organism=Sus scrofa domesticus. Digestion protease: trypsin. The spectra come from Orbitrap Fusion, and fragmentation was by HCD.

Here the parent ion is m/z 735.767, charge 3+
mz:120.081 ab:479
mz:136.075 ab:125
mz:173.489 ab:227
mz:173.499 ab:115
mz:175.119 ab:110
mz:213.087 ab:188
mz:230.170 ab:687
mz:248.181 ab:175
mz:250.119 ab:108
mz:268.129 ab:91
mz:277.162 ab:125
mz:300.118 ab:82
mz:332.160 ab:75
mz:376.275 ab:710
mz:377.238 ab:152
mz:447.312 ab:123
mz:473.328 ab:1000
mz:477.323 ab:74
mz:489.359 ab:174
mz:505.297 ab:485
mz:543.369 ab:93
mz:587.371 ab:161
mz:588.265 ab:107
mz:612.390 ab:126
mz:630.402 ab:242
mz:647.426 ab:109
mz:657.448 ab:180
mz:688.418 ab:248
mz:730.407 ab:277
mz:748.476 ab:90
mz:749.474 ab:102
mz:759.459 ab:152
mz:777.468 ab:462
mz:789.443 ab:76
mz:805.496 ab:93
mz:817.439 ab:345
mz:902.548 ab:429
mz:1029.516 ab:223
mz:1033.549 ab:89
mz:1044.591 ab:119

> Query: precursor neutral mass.
2204.279 Da [(m/z − 1.00728) × 3].

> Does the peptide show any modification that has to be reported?
Yes, modified as follows: a TMT 6/10/11-plex tag on the N-terminus and a TMT 6/10/11-plex tag on K17.

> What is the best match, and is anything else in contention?
(+229.16)-VTLSFPSTLQPGTGTLK(+229.16)
Probability: 99%
Alternatives: none

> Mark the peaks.
376.275 -> y1, 230.170 -> intact tag, 120.081 -> immonium F, 777.468 -> b5, 902.548 -> y7, 630.402 -> b4, 489.359 -> y2, 759.459 -> b5-H2O, 612.390 -> b4-H2O, 1044.591 -> b8-H2O, 647.426 -> y4, 749.474 -> a5, 543.369 -> b3, 805.496 -> y6, 748.476 -> y5, 332.160 -> internal SFP
Likely interfering peptide: (+229.16)-FQPQSPDFLDITNPK(+229.16), charge 3, m/z 735.74; its peaks: 473.328 -> y2, 505.297 -> b2, 587.371 -> y3, 688.418 -> y4, 730.407 -> b4, 817.439 -> b5, 1029.516 -> b7